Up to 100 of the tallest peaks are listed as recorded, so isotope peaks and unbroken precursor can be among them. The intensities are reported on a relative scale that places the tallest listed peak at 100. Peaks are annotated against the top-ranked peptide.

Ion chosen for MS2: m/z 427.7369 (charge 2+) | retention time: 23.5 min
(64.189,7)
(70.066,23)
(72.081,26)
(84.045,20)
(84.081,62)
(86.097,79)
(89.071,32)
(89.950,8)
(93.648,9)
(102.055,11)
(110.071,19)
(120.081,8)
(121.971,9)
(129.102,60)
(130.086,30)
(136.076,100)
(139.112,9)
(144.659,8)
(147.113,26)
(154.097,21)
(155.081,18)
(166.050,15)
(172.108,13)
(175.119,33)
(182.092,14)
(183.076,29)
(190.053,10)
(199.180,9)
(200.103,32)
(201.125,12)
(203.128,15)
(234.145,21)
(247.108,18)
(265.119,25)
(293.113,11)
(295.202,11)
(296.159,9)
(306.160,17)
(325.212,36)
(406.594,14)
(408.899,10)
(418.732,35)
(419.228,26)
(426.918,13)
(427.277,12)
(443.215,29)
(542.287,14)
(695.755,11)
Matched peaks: 72.081 = Imm-V, 84.045 = Imm-Q-NH3, 86.097 = Imm-L/I, 110.071 = Imm-H, 172.108 = a2, 175.119 = y1, 182.092 = b2-H2O, 183.076 = b2-NH3, 200.103 = b2, 296.159 = b3-NH3, 306.160 = y2, 418.732 = precursor-H2O^2, 419.228 = precursor-NH3^2, 443.215 = y3, 542.287 = y4
Candidates:
- QALVHMR	95%
Modified residues: none; Error: +0.0 ppm; Bonds covered: 5 of 6; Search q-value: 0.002; Protein's organism: Mus musculus; Stretches of unproven order: Q1-A2

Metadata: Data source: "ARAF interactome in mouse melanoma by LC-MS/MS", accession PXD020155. The biological material was derived from Mus musculus. Experimental condition: strain: NRAS-mutated mouse melanoma cells; material: cultured melanoma cells; medium: HAM F-12 with 10% fetal bovine serum; extract: anti-ARAF immunoprecipitation, on-bead tryptic digest. The peptides come from proteins digested with trypsin. Recorded with HCD fragmentation (instrument: Q Exactive HF-X).